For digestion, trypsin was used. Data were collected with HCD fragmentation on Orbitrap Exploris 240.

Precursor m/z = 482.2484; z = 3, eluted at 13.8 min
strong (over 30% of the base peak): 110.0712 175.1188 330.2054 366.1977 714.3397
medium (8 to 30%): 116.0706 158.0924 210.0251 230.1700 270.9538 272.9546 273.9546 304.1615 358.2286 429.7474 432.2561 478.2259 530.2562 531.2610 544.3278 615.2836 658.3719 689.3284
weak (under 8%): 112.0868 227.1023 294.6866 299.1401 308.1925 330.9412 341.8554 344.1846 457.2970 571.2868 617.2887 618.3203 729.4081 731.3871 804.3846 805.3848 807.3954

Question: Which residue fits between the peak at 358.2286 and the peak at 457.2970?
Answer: Gap: 99.0684 | Match: valine (V) | Residue mass: 99.0684

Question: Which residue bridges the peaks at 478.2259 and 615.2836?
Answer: The two peaks differ by 137.0577; this matches histidine (H), residue mass 137.0589.

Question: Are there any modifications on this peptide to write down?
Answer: Yes. Modification entry: a TMT 6/10/11-plex tag on the N-terminus.

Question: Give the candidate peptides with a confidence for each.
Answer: (+229.16)-GAVSNATHTSDR 99%

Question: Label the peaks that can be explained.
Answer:
175.12: y1+
478.23: y4+
615.28: y5+
358.23: b2+
457.30: b3+
544.33: b4+
658.37: b5+
729.41: b6+
158.09: y1-NH3+
299.14: y5-H2O++
110.07: imm. H
112.09: imm. R-NH3
230.17: cleaved tag

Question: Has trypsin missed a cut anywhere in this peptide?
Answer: Count: 0.

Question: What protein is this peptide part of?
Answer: Breast cancer anti-estrogen resistance protein 1 (Bcar1, Q61140), residues 528 to 539.

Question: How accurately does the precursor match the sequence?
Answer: The theoretical value, m/z 482.2496, yields a relative error of -2.4 ppm.

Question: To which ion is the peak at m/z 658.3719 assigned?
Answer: Identity of m/z 658.3719: b5+ - the first 5 residues (GAVSN), charge 1+.